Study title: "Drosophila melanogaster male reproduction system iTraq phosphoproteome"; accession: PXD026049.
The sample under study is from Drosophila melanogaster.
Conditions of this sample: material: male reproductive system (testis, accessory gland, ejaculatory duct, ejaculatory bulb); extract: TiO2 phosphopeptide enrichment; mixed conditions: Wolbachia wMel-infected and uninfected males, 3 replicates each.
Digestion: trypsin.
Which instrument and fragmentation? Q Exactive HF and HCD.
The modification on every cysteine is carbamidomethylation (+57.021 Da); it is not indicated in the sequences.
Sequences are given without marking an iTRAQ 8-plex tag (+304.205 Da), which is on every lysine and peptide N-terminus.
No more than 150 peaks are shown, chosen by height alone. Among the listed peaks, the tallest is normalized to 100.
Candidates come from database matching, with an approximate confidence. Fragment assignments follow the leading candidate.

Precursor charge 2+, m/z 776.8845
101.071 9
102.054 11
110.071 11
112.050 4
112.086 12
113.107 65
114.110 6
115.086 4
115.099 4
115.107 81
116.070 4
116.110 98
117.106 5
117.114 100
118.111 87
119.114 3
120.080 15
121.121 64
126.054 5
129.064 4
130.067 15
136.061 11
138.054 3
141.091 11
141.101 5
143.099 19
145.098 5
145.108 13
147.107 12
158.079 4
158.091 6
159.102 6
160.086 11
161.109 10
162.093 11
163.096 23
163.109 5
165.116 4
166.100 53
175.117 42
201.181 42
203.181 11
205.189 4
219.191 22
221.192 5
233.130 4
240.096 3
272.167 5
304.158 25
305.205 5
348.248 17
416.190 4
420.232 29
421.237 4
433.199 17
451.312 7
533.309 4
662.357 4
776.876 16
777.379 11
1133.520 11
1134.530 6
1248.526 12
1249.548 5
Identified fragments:
- 175.117: y1
- 304.158: y2
- 433.199: y3
- 1133.520: y9
- 420.232: b1
- 662.357: b3
- 158.091: y1-17
- 776.876: parent^2+
- 102.054: Imm-E
- 112.086: Imm-R-17
- 113.107: reporter ion
- 114.110: reporter ion
- 115.107: reporter ion
- 116.110: reporter ion
- 117.106: reporter ion
- 117.114: reporter ion
- 118.111: reporter ion
- 119.114: reporter ion
- 121.121: reporter ion
- 421.237: b1 iso1
- 777.379: parent^2+ iso1
- 1134.530: y9 iso1
First choice: DLETELDEER
Est. probability: 0.99
PTMs: only the fixed ones
Formula: C57[13C]7H105N16[15N]O27
Theoretical neutral mass: 1551.7571 Da
Precursor error: -1.7 ppm
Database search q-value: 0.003